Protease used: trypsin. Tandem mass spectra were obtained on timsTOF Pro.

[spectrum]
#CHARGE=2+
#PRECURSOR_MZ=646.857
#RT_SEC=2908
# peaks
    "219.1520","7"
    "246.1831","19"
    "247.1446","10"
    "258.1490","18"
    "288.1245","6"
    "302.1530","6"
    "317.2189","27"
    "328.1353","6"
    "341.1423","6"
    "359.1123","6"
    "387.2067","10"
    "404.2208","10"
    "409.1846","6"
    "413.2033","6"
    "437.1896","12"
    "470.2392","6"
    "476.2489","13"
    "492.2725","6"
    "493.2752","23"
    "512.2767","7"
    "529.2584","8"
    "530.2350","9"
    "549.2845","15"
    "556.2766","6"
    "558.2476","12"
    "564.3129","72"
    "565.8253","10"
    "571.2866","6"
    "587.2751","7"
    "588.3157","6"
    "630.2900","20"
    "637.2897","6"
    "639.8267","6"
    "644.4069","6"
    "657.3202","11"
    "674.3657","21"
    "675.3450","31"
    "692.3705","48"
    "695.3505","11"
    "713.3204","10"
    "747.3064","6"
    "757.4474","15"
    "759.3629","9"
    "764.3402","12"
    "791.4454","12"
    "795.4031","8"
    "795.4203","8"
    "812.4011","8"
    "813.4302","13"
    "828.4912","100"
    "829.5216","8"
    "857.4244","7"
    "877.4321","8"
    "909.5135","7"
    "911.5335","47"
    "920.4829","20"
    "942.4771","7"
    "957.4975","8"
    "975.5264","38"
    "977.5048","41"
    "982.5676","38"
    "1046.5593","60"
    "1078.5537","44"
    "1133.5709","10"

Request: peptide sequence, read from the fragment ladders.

Precursor (2+) at m/z 646.857: neutral mass 1291.699 Da.

y-ion series, C-terminus onward, starting at 19.018 (water plus a proton):
y2 246.1831: +227.1653 = tentatively K + V, order unknown
y3 317.2189: +71.0358 = A
y(n) 757.4474: +440.2285 = an unread stretch
y(n) 828.4912: +71.0438 = A
y(n) 975.5264: +147.0352 = M(+15.99)
y(n) 1046.5593: +71.0329 = A
Interval from the last y ion to the full peptide (MH+): 246.15 = tentatively F + V, order unknown

With a proton (1.007) as the starting point, the b ladder from the N-terminus reads:
b2 247.1446: +246.1373 = tentatively F + V, order unknown
b(n) 764.3402: +517.1956 = an unread stretch
b(n) 877.4321: +113.0919 = L/I

Between the cleavages of b 764.3402 and y 757.4474, by the precursor mass: 228.07 = tentatively M + P, or N + N, order unknown
Between the cleavages of b 877.4321 and y 317.2189, by the precursor mass: 99.06 = V

Result: (246.1373 Da)AM[Oxidation]A(228.07 Da)LVA(227.1653 Da), incomplete where a mass is shown. Mass does not tell L from I, so L stands for either.

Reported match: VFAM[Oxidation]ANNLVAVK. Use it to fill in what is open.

246.1373: VF, 246.137 by calculation
228.07: NN, 228.086 by calculation
227.1653: VK, 227.163 by calculation
Total: 1291.696 Da calculated, 1291.699 Da from the precursor.

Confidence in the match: 0.99
Marked peaks:
- 219.1520: a2
- 246.1831: y2
- 247.1446: b2
- 317.2189: y3
- 747.3064: b7-NH3
- 757.4474: y7
- 764.3402: b7
- 813.4302: b8-CH4SO
- 828.4912: y8
- 877.4321: b8
- 911.5335: y9-CH4SO
- 975.5264: y9
- 982.5676: y10-CH4SO
- 1046.5593: y10